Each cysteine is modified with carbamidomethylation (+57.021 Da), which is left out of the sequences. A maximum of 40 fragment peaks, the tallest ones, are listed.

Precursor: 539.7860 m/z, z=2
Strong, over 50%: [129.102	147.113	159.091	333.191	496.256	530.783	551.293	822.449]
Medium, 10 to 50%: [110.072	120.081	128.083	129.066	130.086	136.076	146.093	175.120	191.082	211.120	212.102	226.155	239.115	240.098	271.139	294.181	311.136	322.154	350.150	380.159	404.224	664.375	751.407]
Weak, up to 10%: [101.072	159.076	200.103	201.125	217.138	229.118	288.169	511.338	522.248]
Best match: QQASLFGATR
Probability correct: 0.99
Other possibilities: nothing close
PTMs: none
Molecular formula: C46H75N15O15
Monoisotopic mass: 1077.5567 Da
Precursor mass error: +0.7 ppm
Protein: THO complex subunit 2 (SHCRBa_103_C06_R_220, A0A059Q143)
Location: 719-728
Observed mass: 1077.557 Da
Ions assigned:
- 101.072: a1
- 120.081: F immonium
- 175.120: y1
- 239.115: b2-H2O
- 240.098: b2-NH3
- 311.136: b3-NH3
- 404.224: y4
- 530.783: parent-H2O++
- 551.293: y5
- 664.375: y6
- 751.407: y7
- 822.449: y8

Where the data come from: The sample was digested using trypsin. What were the spectra measured on? Q Exactive.